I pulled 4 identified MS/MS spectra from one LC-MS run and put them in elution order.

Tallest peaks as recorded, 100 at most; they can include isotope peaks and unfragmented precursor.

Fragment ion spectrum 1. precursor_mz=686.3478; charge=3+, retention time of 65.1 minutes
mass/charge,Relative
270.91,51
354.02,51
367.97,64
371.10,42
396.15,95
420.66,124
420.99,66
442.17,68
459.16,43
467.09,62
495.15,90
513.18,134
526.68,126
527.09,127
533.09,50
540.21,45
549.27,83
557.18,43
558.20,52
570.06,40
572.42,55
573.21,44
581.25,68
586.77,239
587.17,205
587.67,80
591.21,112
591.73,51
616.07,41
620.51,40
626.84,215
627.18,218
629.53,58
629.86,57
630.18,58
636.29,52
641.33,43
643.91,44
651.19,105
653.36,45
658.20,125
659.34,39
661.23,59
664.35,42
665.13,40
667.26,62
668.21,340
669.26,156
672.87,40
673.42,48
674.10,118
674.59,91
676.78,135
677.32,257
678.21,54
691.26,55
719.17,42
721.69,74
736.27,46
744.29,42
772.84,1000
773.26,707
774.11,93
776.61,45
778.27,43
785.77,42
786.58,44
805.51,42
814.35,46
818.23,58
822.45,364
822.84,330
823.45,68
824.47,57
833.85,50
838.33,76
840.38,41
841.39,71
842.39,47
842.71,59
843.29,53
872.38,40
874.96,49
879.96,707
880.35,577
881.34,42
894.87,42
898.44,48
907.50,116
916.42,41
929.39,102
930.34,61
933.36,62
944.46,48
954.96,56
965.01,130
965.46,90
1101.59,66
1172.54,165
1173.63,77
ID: GAGLDVYEAEPDVPEALRR - very strong, 99%
Explained peaks:
772.84  y13^2+
879.96  y15^2+
822.45  y14^2+
627.18  y11^2+
587.17  y15^3+
513.18  b6
965.01  y17^2+
527.09  y9^2+
420.66  y7^2+
591.21  y10^2+
396.15  b5-H2O
805.51  b8

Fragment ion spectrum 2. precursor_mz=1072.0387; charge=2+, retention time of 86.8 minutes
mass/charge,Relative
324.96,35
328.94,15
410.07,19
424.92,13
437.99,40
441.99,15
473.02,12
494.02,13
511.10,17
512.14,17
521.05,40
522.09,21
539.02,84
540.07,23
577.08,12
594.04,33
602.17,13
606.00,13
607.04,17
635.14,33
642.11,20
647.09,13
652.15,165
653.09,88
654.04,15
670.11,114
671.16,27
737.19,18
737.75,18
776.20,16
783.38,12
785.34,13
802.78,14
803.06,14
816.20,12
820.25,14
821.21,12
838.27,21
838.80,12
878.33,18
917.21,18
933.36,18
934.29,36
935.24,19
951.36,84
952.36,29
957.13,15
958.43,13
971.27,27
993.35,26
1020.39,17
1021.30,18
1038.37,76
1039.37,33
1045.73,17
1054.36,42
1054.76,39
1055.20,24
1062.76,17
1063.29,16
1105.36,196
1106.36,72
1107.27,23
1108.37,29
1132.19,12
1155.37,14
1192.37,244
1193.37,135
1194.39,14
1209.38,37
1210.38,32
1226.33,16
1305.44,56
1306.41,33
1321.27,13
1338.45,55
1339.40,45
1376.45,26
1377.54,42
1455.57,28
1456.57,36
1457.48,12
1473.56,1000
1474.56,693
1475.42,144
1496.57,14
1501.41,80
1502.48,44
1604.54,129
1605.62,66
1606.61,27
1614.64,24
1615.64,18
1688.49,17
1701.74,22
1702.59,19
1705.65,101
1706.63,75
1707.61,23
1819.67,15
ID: PINITMPALSPTMEEGNLSK - very strong, 99%
Explained peaks:
1473.56  y14
1474.56  y14 isotope
1192.37  y11
1105.36  y10
652.15  b6-H2O
1193.37  y11 isotope
1604.54  y15
670.11  b6
1705.65  y16
951.36  b9
539.02  b5
1038.37  b10
1706.63  y16 isotope
1106.36  y10 isotope
1605.62  y15 isotope
1305.44  y12
521.05  b5-H2O
437.99  b4
1456.57  y14-NH3
934.29  b9-NH3
324.96  b3
1306.41  y12 isotope
1039.37  b10 isotope
952.36  b9 isotope
1455.57  y14-H2O
671.16  b6 isotope
1376.45  y13
540.07  b5 isotope
838.27  b8
642.11  a6
935.24  b9-NH3 isotope
1457.48  y14-NH3 isotope

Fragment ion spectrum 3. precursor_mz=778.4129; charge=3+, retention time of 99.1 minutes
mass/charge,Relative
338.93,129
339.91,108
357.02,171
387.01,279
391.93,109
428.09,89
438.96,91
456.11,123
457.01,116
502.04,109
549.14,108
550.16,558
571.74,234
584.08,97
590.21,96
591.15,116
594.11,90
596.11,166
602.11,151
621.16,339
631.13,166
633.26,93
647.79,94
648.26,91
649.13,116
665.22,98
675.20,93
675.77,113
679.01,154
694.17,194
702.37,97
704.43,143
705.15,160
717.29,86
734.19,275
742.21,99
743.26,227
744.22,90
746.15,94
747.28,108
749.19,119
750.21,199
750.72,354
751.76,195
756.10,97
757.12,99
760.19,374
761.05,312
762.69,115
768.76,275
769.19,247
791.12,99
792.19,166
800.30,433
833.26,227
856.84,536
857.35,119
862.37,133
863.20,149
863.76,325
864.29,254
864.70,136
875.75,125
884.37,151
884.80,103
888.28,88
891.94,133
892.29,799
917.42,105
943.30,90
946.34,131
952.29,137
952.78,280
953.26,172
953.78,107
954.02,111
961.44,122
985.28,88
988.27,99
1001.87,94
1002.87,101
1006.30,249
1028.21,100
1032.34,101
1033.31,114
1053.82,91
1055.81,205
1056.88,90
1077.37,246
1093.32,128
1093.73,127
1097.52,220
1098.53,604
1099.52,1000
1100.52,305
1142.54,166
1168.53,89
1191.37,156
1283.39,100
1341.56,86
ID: HGPIALIDENMPVIVIAPYDR - strong, 90%
Explained peaks:
892.29  b17^2+
1098.53  y20^2+
550.16  y4
856.84  b16^2+
800.30  b15^2+
750.72  b14^2+
621.16  y5
734.19  y6
571.74  y10^2+
833.26  y7
694.17  b13^2+ or y12^2+
1142.54  y10
596.11  b11^2+
1191.37  b11
946.34  y8 or b9
702.37  b7

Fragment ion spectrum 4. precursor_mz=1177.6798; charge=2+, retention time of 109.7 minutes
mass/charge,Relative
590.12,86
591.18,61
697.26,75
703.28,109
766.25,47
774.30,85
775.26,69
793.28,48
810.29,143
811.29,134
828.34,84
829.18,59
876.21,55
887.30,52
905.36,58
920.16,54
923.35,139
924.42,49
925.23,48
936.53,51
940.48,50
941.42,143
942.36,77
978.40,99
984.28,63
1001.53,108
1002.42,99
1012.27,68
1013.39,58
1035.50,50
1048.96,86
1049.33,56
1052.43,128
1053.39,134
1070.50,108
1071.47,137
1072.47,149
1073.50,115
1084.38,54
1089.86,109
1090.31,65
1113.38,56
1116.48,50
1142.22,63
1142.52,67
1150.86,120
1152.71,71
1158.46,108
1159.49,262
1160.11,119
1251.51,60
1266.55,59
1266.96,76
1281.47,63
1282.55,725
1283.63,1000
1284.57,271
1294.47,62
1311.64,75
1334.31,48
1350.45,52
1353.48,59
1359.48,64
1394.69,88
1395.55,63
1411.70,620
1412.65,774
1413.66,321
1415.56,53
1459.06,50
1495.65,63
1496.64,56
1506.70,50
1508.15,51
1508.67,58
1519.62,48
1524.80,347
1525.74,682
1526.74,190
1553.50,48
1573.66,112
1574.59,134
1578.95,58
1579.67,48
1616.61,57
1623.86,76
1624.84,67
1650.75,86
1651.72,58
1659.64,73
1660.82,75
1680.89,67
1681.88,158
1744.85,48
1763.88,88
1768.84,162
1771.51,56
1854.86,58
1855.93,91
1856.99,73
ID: AVANMLDILETLGALVKEGKIR - strong, 85%
Explained peaks:
1412.65  b14
1525.74  b15
941.42  b9
810.29  b8-H2O
923.35  b9-H2O
1053.39  b10-NH3
1052.43  b10-H2O
1070.50  b10 or y10
1394.69  b14-H2O
828.34  b8
697.26  b7-H2O
1624.84  b16
1266.55  b12-H2O
1508.67  b15-NH3

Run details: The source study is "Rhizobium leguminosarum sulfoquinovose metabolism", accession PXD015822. Species of origin: Rhizobium cf. leguminosarum. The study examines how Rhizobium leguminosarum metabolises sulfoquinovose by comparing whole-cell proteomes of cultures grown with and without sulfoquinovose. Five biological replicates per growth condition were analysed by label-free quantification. Conditions of this sample: material: whole cell lysate; treatment: sulfoquinovose. The digest was prepared with trypsin. Spectra were recorded on LTQ Orbitrap Elite using CID fragmentation. MS2 resolution: low (0.5 m/z tolerance).